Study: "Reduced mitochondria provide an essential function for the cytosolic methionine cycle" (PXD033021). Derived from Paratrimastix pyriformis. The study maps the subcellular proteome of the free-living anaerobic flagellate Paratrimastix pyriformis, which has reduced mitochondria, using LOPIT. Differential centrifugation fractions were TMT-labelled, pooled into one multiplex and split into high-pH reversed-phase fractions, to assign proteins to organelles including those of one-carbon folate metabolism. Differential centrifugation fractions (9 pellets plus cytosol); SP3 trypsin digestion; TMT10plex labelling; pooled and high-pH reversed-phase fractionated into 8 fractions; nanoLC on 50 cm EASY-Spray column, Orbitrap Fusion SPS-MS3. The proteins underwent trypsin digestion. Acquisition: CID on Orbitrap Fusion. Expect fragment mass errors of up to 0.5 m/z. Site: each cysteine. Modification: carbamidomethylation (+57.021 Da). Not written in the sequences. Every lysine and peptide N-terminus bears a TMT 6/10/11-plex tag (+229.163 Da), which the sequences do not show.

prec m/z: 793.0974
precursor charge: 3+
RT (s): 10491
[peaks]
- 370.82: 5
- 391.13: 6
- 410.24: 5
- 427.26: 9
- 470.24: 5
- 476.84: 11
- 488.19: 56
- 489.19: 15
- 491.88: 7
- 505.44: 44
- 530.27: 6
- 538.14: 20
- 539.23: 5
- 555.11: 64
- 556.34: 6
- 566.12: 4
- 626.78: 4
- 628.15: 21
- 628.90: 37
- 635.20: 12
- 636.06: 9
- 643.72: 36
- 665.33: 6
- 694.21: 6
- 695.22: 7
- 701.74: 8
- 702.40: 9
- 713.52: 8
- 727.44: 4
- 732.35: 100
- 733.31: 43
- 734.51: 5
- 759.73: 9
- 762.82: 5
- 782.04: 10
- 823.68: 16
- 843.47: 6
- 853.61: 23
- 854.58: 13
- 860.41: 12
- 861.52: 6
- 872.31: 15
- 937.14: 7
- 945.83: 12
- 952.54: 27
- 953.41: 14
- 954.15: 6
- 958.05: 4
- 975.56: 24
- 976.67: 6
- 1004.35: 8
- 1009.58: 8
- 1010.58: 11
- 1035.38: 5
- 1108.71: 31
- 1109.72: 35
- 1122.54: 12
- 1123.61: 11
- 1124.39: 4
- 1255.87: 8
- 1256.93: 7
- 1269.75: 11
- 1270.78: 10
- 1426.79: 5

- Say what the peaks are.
  y(3)	391.13
b(7)²⁺	427.26
y(4)-H2O	470.24
b(8)²⁺	476.84
y(4)	488.19
y(4) 13C	489.19
b(9)²⁺	505.44
b(4)	530.27
b(10)²⁺	555.11
y(5) or y(10)²⁺	635.20
b(12)²⁺	702.40
y(12)²⁺	713.52
y(6)	732.35
y(6) 13C	733.31
b(13)²⁺	759.73
y(13)²⁺	762.82
b(14)²⁺	823.68
y(7)-NH3	843.47
b(7)	853.61
b(7) 13C	854.58
y(7)	860.41
y(7) 13C	861.52
b(15)²⁺	872.31
b(16)²⁺	945.83
b(8)	952.54
b(8) 13C	953.41
y(8)	975.56
y(8) 13C	976.67
b(9)	1009.58
b(10)	1108.71
y(9)	1122.54
b(11)	1255.87
b(11) 13C	1256.93
y(10)	1269.75
y(10) 13C	1270.78

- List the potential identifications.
  GVGSLPIVGVFFDQPFPTDR [0.99]

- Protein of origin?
  RING-type domain-containing protein (PAPYR_6404, A0ABQ8UFE7), residues 565 to 584.